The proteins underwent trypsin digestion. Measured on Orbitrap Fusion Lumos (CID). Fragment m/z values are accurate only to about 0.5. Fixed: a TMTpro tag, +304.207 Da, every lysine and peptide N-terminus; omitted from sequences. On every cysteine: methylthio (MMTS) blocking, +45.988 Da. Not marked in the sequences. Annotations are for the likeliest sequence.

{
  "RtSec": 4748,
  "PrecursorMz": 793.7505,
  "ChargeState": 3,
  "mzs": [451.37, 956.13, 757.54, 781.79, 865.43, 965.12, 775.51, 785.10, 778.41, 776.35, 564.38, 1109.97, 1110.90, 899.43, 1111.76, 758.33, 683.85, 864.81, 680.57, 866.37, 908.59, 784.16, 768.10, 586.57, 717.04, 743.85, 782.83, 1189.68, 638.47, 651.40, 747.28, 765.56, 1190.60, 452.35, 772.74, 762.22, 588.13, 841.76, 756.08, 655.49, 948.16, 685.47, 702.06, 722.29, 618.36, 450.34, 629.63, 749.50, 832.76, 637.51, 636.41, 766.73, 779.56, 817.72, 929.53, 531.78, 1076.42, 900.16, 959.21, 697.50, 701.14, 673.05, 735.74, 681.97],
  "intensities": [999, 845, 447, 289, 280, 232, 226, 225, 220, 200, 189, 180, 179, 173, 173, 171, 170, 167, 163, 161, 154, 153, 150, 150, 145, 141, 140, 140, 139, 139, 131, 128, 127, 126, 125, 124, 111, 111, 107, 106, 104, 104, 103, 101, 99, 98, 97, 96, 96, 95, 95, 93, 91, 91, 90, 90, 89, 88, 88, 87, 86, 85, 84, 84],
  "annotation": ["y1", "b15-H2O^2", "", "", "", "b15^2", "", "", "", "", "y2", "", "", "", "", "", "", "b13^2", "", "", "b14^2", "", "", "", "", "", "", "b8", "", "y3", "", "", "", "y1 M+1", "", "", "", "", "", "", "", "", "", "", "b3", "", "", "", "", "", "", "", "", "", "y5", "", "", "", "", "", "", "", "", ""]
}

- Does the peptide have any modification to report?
  None.

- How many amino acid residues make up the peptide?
  16 amino acid residues.

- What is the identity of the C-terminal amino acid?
  K, lysine.

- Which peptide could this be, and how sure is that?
  SLLENQSLSSSCESLK (0.99)

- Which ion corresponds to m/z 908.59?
  That's b14^2 at m/z 908.59, in other words the first 14 residues (SLLENQSLSSSCES), charge 2+.

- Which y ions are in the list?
  y1, y2, y3 and y5.

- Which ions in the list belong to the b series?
  b3, b8, b13, b14 and b15.